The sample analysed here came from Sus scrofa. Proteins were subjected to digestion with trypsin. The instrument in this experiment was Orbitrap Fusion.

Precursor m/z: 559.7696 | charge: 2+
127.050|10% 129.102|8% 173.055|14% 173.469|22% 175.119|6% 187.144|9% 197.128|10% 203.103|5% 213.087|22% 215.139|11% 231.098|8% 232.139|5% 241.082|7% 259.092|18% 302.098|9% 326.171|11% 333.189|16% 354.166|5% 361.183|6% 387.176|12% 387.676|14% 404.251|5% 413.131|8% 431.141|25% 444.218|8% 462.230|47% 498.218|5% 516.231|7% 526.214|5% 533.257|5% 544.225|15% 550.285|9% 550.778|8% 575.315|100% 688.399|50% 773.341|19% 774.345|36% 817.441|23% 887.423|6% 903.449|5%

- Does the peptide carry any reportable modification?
  None.

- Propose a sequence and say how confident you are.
  GDEEIIETGR - 99%

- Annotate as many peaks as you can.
  y5	575.315
y6	688.399
y4	462.230
b4	431.141
y7	817.441
int. ET-H2O	213.087
int. EE	259.092
y3	333.189
b5	544.225
b2	173.055
b3	302.098
int. ET	231.098
y4-H2O	444.218
b4-H2O	413.131
int. EE-H2O	241.082
a5	516.231
y1	175.119
int. ET-CO	203.103
y2	232.139
b5-H2O	526.214

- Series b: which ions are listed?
  b2, b3, b4 and b5.

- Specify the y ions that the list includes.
  y1, y2, y3, y4, y5, y6 and y7.

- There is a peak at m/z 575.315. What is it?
  What appears at m/z 575.315 is y5, namely the last 5 residues (IETGR), charge 1+.

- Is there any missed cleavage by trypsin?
  Count: 0.